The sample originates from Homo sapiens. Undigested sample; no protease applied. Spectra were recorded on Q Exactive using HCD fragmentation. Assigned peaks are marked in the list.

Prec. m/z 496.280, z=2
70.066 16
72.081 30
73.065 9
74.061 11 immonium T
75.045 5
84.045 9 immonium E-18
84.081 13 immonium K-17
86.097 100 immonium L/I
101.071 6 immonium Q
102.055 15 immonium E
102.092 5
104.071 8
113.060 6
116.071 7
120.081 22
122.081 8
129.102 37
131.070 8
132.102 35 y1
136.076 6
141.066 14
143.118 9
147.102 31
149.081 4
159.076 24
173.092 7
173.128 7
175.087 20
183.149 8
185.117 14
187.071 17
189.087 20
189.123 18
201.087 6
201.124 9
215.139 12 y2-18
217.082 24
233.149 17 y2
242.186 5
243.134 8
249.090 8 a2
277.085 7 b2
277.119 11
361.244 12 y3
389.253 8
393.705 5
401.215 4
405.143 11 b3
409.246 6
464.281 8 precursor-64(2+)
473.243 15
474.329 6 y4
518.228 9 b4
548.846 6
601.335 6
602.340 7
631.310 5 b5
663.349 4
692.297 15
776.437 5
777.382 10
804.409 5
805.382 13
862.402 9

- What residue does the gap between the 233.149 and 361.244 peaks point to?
  Difference 128.095, in line with lysine (K) (residue mass 128.095).

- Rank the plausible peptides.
  M(ox)EQLLKTL
Estimated probability: 98%
Other candidates: -